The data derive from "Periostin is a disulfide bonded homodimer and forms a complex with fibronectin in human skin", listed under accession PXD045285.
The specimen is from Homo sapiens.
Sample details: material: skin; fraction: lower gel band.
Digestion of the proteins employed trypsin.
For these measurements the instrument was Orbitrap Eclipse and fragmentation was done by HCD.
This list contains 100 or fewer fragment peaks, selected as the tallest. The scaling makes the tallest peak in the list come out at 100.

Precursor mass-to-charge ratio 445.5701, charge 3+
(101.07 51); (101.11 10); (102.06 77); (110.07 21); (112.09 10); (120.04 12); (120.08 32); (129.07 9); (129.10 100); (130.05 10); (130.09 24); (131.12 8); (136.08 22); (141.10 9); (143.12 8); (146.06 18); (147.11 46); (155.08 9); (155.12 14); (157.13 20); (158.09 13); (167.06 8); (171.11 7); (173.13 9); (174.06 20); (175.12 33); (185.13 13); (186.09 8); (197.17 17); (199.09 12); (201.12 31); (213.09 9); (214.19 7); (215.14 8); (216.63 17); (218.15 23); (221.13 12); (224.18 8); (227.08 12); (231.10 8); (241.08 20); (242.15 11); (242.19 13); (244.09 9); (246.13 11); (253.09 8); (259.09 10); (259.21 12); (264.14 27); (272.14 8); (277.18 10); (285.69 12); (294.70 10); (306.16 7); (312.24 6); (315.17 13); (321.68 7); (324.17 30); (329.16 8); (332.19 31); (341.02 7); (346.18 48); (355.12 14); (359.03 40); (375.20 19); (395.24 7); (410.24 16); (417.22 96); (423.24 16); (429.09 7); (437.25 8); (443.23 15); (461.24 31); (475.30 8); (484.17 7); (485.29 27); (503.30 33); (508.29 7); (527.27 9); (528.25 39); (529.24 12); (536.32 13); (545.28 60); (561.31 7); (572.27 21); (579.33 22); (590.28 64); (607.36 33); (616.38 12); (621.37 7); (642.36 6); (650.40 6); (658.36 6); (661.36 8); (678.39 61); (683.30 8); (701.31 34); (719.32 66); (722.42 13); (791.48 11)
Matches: {"KIW[+3.9949]ALEEENAK": "probable"}
Mods: oxidation to kynurenine on W3 | Backbone bonds with an ion: 9 of 10 | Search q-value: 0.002 | Protein: Periplakin (PPL, O60437) | Species: Homo sapiens | Measured neutral mass: 1333.688 Da | Order not fixed by the main ion series: K1-I2
Assigned peaks: a1 at 101.11, imm E at 102.06, y1-H2O at 129.10, y1-NH3 at 130.09, y1 at 147.11, y2-NH3 at 201.12, a2 at 214.19, b3(2+) at 216.63, y2 at 218.15, b2-H2O at 224.18, b2 at 242.19, y3-NH3 at 315.17, y3 at 332.19, int. IW[+3.9949]A at 375.20, y4-H2O at 443.23, y4 at 461.24, a4 at 475.30, b4-H2O at 485.29, b4 at 503.30, y5-H2O at 572.27, y5 at 590.28, b5 at 616.38, y6-H2O at 701.31, y6 at 719.32